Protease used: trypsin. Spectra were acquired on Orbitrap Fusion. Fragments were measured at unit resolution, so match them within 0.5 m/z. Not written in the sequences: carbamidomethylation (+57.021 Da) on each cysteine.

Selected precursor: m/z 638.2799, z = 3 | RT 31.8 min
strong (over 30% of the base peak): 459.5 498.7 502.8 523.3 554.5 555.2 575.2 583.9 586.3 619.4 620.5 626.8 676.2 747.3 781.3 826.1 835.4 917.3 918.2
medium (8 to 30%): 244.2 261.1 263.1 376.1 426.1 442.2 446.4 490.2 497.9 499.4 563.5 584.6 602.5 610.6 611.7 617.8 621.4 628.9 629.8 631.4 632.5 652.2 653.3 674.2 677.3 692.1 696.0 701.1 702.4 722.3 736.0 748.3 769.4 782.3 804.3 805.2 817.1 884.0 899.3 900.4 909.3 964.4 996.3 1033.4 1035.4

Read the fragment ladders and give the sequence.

The 3+ precursor ion, m/z 638.2799, has neutral mass 1911.818 Da.

y ladder as read from the C-terminus, with water plus a proton (19.018) as the base:
y2 261.1: +242.1 = a gap that fits E + L/I, or K/Q + N (order open)
y3 376.1: +115.0 = D
y4 523.3: +147.2 = F
y5 652.2: +128.9 = E
y6 781.3: +129.1 = E
y7 909.3: +128.0 = K/Q
y8 996.3: +87.0 = S
End of the y ladder to MH+: 916.5 = unidentified residues

b series, read from the N-terminus, starting from a proton (1.007):
b2 263.1: +262.1 = a gap that fits D + F, or D + M(+15.99), or M + M, or V + Y (order open)
b3 426.1: +163.0 = Y
b5 676.2: +250.1 = a gap that fits H + L/I, or S + Y (order open)
b6 747.3: +71.1 = A
b7 804.3: +57.0 = G
b8 917.3: +113.0 = L/I

From these steps alone: [gap 262.1]Y[gap 250.1]AGLS(K/Q)EEFD[gap 242.1]. Mass does not tell L from I, so L stands for either.

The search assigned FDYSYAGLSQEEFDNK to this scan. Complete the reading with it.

Gap 262.1 -> FD (262.095)
Gap 250.1 -> SY (250.095)
Gap 242.1 -> NK (242.138)
Its calculated mass is 1911.816 Da, and the precursor gives 1911.818.

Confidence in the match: confident, 99%
Fragment ions: 261.1 y2 | 376.1 y3 | 523.3 y4 | 652.2 y5 | 781.3 y6 | 909.3 y7 | 996.3 y8 | 498.7 y8^2 | 583.9 y10^2 | 619.4 y11^2 | 701.1 y12^2 | 826.1 y14^2 | 263.1 b2 | 426.1 b3 | 676.2 b5 | 747.3 b6 | 804.3 b7 | 917.3 b8 | 459.5 b8^2 | 502.8 b9^2 | 631.4 b11^2 | 696.0 b12^2 | 769.4 b13^2 | 884.0 b15^2 | 899.3 b8-18 | 632.5 precursor-18^3 | 653.3 y5 iso1 | 677.3 b5 iso1 | 748.3 b6 iso1 | 782.3 y6 iso1 | 805.2 b7 iso1 | 918.2 b8 iso1